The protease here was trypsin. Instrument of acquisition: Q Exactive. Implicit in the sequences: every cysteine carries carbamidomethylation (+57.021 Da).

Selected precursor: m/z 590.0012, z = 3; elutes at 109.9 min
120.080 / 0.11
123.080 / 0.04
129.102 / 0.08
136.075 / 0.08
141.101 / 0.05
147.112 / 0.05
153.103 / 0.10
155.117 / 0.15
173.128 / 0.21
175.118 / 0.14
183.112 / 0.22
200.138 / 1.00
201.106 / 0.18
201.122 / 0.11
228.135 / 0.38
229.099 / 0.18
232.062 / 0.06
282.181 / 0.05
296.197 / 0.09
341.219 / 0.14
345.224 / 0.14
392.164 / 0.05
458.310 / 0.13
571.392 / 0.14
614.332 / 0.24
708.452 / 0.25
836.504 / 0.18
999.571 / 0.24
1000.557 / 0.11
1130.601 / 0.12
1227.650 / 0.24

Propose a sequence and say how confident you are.
NLISLPMYQHLLGLR [almost certain]

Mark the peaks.
175.118 (y1), 345.224 (y3), 458.310 (y4), 571.392 (y5), 708.452 (y6), 836.504 (y7), 999.571 (y8), 1130.601 (y9), 1227.650 (y10), 614.332 (y10++), 228.135 (b2), 341.219 (b3), 200.138 (a2), 173.128 (int IS-CO), 183.112 (int IS-H2O), 201.106 (int PM-CO), 201.122 (int IS), 229.099 (int PM), 392.164 (int PMY), 136.075 (imm Y)

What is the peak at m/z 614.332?
The ion at m/z 614.332 is y10++, corresponding to the last 10 residues (PMYQHLLGLR), charge 2+.

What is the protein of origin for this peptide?
Microtubule-actin crosslinking factor 1 (Macf1, M9MMM9), residues 1639 to 1653.

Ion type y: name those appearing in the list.
y1, y3, y4, y5, y6, y7, y8, y9 and y10.

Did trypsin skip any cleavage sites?
Zero.